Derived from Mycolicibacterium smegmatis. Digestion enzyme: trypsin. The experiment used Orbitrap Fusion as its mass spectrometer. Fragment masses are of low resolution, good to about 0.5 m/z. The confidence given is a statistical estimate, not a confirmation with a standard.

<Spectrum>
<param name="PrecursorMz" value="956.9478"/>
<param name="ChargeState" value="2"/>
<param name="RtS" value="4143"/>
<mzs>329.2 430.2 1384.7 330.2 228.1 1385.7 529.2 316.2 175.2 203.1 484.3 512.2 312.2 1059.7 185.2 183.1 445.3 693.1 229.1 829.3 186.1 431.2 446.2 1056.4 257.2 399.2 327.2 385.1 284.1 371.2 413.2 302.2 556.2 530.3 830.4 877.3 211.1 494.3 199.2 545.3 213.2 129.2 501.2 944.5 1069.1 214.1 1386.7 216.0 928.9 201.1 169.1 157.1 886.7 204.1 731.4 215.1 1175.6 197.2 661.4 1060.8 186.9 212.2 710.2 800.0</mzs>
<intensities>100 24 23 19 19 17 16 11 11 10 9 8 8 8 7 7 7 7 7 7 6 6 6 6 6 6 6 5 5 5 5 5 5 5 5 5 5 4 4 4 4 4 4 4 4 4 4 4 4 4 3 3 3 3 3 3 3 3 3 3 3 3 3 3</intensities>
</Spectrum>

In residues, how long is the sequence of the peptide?
Its length is 18 residues.

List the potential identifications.
SDLNVPLDDDGNITDPGR
Posterior probability: 99%

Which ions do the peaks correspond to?
175.2 (y1+), 329.2 (y3+), 545.3 (y5+), 944.5 (y9+), 1384.7 (y13+), 203.1 (b2+), 316.2 (b3+), 430.2 (b4+), 529.2 (b5+), 157.1 (y1-H2O+), 312.2 (y3-NH3+), 185.2 (b2-H2O+), 413.2 (b4-NH3+), 512.2 (b5-NH3+), 501.2 (a5+), 431.2 (b4+ iso1), 1385.7 (y13+ iso1)

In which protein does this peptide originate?
Phosphoglycerate kinase (pgk, A0QWW3), residues 23 to 40.

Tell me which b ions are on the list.
b2, b3, b4 and b5.

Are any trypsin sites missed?
The peptide contains none.

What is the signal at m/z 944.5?
Assignment for m/z 944.5: y9+, i.e. the last 9 residues (DGNITDPGR), charge 1+.